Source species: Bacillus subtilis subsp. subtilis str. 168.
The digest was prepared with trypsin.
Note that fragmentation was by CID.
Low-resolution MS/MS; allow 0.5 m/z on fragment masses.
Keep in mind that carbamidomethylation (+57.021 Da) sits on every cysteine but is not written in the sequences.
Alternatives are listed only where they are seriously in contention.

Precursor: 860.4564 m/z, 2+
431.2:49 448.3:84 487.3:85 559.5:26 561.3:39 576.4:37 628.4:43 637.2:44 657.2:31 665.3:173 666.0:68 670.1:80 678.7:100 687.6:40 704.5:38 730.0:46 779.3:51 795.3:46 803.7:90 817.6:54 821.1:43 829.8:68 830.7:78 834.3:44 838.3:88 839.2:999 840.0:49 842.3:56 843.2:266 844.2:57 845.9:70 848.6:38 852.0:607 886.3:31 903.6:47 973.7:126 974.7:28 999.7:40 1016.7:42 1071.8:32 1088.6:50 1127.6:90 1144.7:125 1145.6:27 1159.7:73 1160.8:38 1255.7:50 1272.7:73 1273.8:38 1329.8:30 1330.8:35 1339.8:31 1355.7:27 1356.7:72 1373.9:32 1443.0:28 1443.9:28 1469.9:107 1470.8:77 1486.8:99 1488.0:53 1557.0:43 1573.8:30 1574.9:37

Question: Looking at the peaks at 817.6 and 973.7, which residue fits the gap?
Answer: gap=156.1; residue=arginine (R); residue mass=156.1

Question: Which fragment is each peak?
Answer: 576.4 = y(5) | 704.5 = y(6) +Q | 817.6 = y(7) +L | 973.7 = y(8) +R | 487.3 = y(8)^2 | 1159.7 = y(10) +AD | 1329.8 = y(12) +GL | 665.3 = y(12)^2 | 730.0 = y(13)^2 +E | 803.7 = y(14)^2 +F | 561.3 = b(5) | 903.6 = b(8) +ADR | 1016.7 = b(9) +L | 1144.7 = b(10) +Q | 1373.9 = b(12) +QT | 1486.8 = b(13) +I | 1573.8 = b(14) +S | 1127.6 = b(10)-NH3 | 1355.7 = b(12)-H2O | 1356.7 = b(12)-NH3 | 1469.9 = b(13)-NH3 | 448.3 = b(4) or y(4) | 974.7 = y(8) 13C | 1145.6 = b(10) 13C | 1160.8 = y(10) 13C | 1470.8 = b(13)-NH3 13C | 1488.0 = b(13) 13C | 1574.9 = b(14) 13C

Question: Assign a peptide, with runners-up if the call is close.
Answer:
1) (+43.01)-AFEGLADRLQQTISK (highly likely)

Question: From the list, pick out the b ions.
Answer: b5, b8, b9, b10, b12, b13 and b14.

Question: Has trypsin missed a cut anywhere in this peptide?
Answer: 1, located after R8.